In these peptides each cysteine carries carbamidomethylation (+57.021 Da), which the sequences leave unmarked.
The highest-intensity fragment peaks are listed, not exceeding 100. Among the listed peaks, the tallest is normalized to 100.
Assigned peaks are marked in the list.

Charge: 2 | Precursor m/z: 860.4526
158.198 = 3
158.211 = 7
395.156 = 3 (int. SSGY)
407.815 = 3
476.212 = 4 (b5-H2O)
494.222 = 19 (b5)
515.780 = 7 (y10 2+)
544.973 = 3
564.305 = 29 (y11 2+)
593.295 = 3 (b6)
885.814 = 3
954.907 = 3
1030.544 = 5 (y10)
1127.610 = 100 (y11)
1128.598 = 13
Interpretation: VSSGYVPPPVATPFSSK
Est. probability: 60%
Precursor neutral mass: 1718.891 Da

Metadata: Derived from Homo sapiens. The sample: strain: HEK293; material: nuclear extract; extract: biotinylated RNA oligonucleotide pull-down. Digestion: trypsin. The experiment used Q Exactive as its mass spectrometer. These are deconvoluted peaks, so an ion of higher charge, the precursor included, can appear at its 1+ m/z.